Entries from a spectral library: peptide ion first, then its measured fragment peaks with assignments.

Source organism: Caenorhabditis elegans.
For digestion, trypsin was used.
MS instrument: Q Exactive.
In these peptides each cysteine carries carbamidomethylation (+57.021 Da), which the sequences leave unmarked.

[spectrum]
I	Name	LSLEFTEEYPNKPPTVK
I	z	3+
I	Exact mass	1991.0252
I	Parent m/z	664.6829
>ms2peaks
1610.168[166] 1342.925[154] 1301.669[140](y(11)) 1172.620[203](y(10)) 1050.506[512] 1049.506[162] 1043.588[232](y(9)) 880.524[999](y(8)) 839.919[422](y(14)++) 775.399[574](y(13)++)
733.389[213] 651.841[129] 647.353[148] 634.362[128] 541.332[649](y(5)) 487.295[106] 440.761[95](y(8)++) 401.219[138] 374.212[225] 360.140[120](int(TEE))
357.029[223] 340.200[170](int(PNK)) 330.163[114](int(SLE)) 296.197[209](b(3)-H2O) 289.023[235] 257.050[954] 249.160[527] 237.007[240] 215.139[469] 210.025[239]
205.035[390] 201.123[752](b(2)) 173.128[575](a(2))
How sure: very high

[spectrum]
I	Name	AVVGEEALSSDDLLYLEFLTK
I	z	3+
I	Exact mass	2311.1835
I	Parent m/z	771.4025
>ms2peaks
1381.673[127](b(14)-H2O) 1380.658[101] 1286.609[135](b(13)) 1251.613[188] 1173.527[341](b(12)) 1088.563[196] 1043.465[53] 1026.588[365](y(8)) 1002.508[122] 1001.524[96]
913.502[999](y(7)) 904.936[359] 856.430[133] 812.901[355] 809.386[106] 787.426[132] 769.408[247](b(8)) 760.355[123] 750.440[712](y(6)) 703.812[55]
688.362[252] 670.342[144] 656.326[196](b(7)) 637.358[405](y(5)) 631.292[56] 587.304[105] 585.285[94](b(6)) 558.256[103] 508.314[215](y(4)) 476.247[97]
448.254[95](y(7)-H2O++) 405.123[127](int(SSDD)) 390.201[123](int(LEF)) 374.171[187] 361.244[125](y(3)) 277.154[176](int(LY)) 248.161[293](y(2)) 245.129[91] 217.133[168] 171.113[166](b(2))
How sure: very high